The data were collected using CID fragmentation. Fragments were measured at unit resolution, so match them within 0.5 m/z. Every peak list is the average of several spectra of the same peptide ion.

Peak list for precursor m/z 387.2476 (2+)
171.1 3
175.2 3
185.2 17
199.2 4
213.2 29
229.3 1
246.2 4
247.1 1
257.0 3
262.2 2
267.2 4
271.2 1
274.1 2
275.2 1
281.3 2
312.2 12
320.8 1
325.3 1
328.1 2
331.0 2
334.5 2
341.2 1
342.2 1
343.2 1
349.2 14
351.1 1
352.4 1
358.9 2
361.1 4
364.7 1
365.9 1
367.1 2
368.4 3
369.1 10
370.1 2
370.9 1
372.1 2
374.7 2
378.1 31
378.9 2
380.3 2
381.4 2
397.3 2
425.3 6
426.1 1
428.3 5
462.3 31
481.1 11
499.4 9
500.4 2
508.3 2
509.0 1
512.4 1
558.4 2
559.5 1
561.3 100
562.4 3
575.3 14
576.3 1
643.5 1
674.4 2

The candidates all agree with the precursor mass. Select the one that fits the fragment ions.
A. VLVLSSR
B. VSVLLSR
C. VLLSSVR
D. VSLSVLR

A fits best. Count of matched b and y ions: 11 for A, 4 for B, 8 for C and 2 for D.

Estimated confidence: 99%
Fragment annotation: y5 at 561.3, y4 at 462.3, parent-18(2+) at 378.1, b2 at 213.2, a2 at 185.2, y3 at 349.2, b3 at 312.2, b4 at 425.3, y5 isotope at 562.4, y1 at 175.2, y6 at 674.4, y5(2+) at 281.3, y2 at 262.2, a4 at 397.3, b4 isotope at 426.1